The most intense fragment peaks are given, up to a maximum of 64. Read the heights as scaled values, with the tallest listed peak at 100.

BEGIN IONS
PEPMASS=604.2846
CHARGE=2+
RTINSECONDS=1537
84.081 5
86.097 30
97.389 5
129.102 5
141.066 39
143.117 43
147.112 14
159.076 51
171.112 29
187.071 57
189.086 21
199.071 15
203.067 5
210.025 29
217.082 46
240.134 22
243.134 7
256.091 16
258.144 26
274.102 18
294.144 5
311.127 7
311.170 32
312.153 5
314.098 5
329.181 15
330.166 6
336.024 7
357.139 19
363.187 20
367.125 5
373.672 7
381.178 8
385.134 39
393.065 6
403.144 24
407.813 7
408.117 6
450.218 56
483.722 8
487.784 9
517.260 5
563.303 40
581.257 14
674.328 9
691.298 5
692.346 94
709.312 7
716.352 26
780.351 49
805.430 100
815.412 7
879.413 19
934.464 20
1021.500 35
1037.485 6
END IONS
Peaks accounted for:
  147.11 y_1 +K
  363.19 y_3 +SE
  450.22 y_4 +S
  563.30 y_5 +I
  692.35 y_6 +E
  805.43 y_7 +I
  934.46 y_8 +E
  1021.50 y_9 +S
  187.07 b_2 +AD
  274.10 b_3 +S
  403.14 b_4 +E
  129.10 y_1-H2O
  258.14 y_2-H2O
  674.33 y_6-H2O
  256.09 b_3-H2O
  385.13 b_4-H2O
  159.08 a_2
  189.09 int. SE-CO
  199.07 int. SE-H2O
  203.07 int. DS
  217.08 int. SE
  243.13 int. EI
  312.15 int. SEI-H2O
  330.17 int. SEI
  84.08 Imm-K-NH3
  86.10 Imm-L/I
Candidates:
- ADSEIEISSEK: 90%
Mods: none | Error: -5.7 ppm | Share of listed intensity explained: 63% | Bond coverage: 8 of 10 | Source protein: Large ribosomal subunit protein P1A (RPP1A, P05318) | Protein positions: 15-25 | Taxon: Saccharomyces cerevisiae | Termini: one end was not made by the enzyme

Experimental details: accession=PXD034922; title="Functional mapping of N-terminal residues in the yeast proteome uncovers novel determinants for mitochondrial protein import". Sampled organism(s): Saccharomyces cerevisiae. Experimental condition: strain: BY4741; material: cells; genotype: MAK3-protein A tagged; treatment: bait Mak3p (NatC); extract: IgG affinity purification of translating ribosomes (sel-TRAP). Peptides were produced with trypsin as the protease. Spectra were recorded on Q Exactive using HCD fragmentation.